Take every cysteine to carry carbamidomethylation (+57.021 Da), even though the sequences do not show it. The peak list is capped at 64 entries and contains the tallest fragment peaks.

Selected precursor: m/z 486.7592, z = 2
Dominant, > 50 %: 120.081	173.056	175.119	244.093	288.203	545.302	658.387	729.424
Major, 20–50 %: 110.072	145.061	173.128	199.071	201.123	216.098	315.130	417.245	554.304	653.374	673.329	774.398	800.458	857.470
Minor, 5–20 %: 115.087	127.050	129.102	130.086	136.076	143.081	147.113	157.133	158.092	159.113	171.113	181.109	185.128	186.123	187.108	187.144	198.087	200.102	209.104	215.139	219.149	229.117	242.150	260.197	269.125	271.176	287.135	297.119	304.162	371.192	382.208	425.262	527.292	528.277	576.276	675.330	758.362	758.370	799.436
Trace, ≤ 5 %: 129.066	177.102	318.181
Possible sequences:
* N(deam)GAALQEIR, confident, 99%
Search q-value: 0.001
Order not fixed by the main ion series: N1-G2
Peak identities:
| m/z | ion |
|---|---|
| 115.087 | AA-CO internal |
| 129.066 | GA internal |
| 143.081 | AA internal |
| 145.061 | a2 |
| 157.133 | AL-CO internal |
| 158.092 | y1-NH3 |
| 173.056 | b2 |
| 175.119 | y1 |
| 185.128 | AL internal |
| 200.102 | GAA internal |
| 216.098 | a3 |
| 242.150 | LQ internal |
| 244.093 | b3 |
| 271.176 | y2-NH3 |
| 287.135 | a4 |
| 288.203 | y2 |
| 297.119 | b4-H2O |
| 315.130 | b4 |
| 371.192 | LQE internal |
| 417.245 | y3 |
| 527.292 | y4-H2O |
| 528.277 | y4-NH3 |
| 545.302 | y4 |
| 658.387 | y5 |
| 729.424 | y6 |
| 800.458 | y7 |

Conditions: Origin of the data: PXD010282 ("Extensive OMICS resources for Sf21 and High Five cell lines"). Organisms in this study: Spodoptera frugiperda and Trichoplusia ni. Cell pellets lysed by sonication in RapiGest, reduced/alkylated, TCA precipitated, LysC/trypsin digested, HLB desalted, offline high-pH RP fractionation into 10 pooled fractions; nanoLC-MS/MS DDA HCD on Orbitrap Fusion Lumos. Conditions of this sample: strain: Sf21; material: cells; extract: tryptic peptides, high pH reversed-phase prefractionated; method: MaxQuant Andromeda peak list, HCD FTMS. The protein sample was treated with trypsin for digestion. Processing: isotope clusters collapsed and converted to charge 1; other peaks left as measured.